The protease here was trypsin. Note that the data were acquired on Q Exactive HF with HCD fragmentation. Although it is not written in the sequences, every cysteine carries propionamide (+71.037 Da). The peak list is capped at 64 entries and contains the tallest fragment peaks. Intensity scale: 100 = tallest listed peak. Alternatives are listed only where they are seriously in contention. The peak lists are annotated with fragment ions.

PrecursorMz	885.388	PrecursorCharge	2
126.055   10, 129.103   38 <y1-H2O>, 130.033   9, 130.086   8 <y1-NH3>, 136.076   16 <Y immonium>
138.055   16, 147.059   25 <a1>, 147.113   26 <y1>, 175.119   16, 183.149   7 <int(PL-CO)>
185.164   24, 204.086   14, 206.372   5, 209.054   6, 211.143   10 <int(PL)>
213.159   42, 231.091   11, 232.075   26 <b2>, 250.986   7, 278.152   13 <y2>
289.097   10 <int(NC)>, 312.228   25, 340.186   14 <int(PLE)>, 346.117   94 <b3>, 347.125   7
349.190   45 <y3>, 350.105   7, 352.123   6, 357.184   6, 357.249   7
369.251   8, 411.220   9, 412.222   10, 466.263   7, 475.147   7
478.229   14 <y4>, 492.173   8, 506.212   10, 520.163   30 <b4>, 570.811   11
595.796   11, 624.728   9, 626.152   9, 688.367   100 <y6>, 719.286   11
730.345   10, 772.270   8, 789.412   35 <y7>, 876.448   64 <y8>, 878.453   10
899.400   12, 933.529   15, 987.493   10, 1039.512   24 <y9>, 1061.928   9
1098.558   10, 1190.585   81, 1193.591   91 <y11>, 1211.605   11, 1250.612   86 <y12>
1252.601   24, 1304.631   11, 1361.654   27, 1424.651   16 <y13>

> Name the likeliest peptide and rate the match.
* CGNCGPGYSTPLEAMK | 99%

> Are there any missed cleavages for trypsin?
No missed sites.

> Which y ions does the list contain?
y1, y2, y3, y4, y6, y7, y8, y9, y11, y12 and y13.